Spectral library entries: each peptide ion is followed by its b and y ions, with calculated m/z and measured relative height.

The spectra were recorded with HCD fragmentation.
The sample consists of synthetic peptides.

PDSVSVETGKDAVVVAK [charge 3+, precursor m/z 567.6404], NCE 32
```text
147.113 / 811 "y1+"
159.113 / 230 "y3++"
213.087 / 771 "b2+"
218.150 / 676 "y2+"
300.119 / 392 "b3+"
317.218 / 311 "y3+"
399.187 / 176 "b4+"
416.287 / 162 "y4+"
443.771 / 122 "y9++"
486.219 / 81 "b5+"
494.295 / 284 "y10++"
558.264 / 284 "b11++"
558.817 / 230 "y11++"
585.288 / 149 "b6+"
586.392 / 95 "y6+"
593.783 / 122 "b12++"
608.351 / 189 "y12++"
643.317 / 203 "b13++"
651.867 / 689 "y13++"
701.419 / 487 "y7+"
714.330 / 108 "b7+"
744.917 / 716 "y15++"
802.430 / 1000 "y16++"
886.536 / 230 "y9+"
987.583 / 311 "y10+"
1116.626 / 338 "y11+"
1186.559 / 68 "b12+"
1215.694 / 68 "y12+"
1285.627 / 68 "b13+"
1302.726 / 81 "y13+"
```

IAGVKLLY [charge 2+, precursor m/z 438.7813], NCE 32
```text
182.081 / 500 "y1+"
185.128 / 720 "b2+"
242.150 / 150 "b3+"
295.165 / 100 "y2+"
341.218 / 140 "b4+"
408.249 / 50 "y3+"
469.313 / 940 "b5+"
536.344 / 340 "y4+"
582.397 / 1000 "b6+"
635.413 / 40 "y5+"
692.434 / 330 "y6+"
695.481 / 80 "b7+"
763.471 / 390 "y7+"
```

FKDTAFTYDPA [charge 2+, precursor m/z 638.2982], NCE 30
```text
187.108 / 1000 "y2+"
276.171 / 20 "b2+"
302.135 / 120 "y3+"
391.198 / 30 "b3+"
492.245 / 10 "b4+"
563.282 / 60 "b5+"
710.351 / 90 "b6+"
811.398 / 70 "b7+"
974.462 / 60 "b8+"
1089.489 / 320 "b9+"
```

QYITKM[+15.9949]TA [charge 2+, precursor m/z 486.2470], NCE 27
```text
191.103 / 280 "y2+"
292.129 / 240 "b2+"
338.138 / 200 "y3+"
340.686 / 210 "y6++"
405.213 / 80 "b3+"
441.723 / 120 "b7++"
466.233 / 420 "y4+"
567.281 / 1000 "y5+"
634.356 / 30 "b5+"
680.365 / 710 "y6+"
843.428 / 110 "y7+"
```